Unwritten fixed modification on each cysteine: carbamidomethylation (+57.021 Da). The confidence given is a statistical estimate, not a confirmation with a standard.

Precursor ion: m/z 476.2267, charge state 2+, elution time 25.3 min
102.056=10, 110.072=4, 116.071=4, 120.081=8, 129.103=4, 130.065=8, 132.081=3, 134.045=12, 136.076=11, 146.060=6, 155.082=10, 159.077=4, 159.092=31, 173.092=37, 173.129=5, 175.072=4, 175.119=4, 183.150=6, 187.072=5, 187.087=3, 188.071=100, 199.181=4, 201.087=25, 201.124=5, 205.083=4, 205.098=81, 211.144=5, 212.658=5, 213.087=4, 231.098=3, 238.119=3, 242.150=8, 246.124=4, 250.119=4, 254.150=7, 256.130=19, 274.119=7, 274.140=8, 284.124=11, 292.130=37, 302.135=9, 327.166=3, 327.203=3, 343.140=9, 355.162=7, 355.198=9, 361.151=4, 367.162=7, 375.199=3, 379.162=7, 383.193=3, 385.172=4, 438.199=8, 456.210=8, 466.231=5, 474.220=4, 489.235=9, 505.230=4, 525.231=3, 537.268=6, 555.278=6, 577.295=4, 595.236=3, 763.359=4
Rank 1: AETATVSSW
Estimated confidence: confident
Alternatives: none in contention
PTMs: none
Chemical formula: C41H62N10O16
Theoretical neutral mass: 950.4345 Da
Error: +4.5 ppm
Backbone bonds with an ion: 6 of 8
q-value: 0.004
From protein: Outer-membrane lipoprotein LolB (lolB, A0A128STQ0)
Residues: 40-48
Neutral mass: 950.439 Da
Cleavage: one end was not made by the enzyme
What each peak is: {"102.06": "imm(E)", "159.09": "imm(W)", "173.09": "a2+", "173.13": "internal TV-CO", "175.07": "internal SS", "187.09": "y1-H2O+", "201.09": "b2+", "201.12": "internal TV", "205.10": "y1+", "213.09": "internal ET-H2O", "231.10": "internal ET", "274.12": "y2-H2O+", "274.14": "a3+", "284.12": "b3-H2O+", "292.13": "y2+", "302.14": "b3+", "355.16": "b4-H2O+", "361.15": "y3-H2O+", "379.16": "y3+", "456.21": "b5-H2O+", "474.22": "b5+", "555.28": "b6-H2O+"}

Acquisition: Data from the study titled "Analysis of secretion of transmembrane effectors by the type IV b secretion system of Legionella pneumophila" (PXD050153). Biological source: Legionella pneumophila. The digestion used trypsin. Mass spectrometer Q Exactive, fragmentation HCD.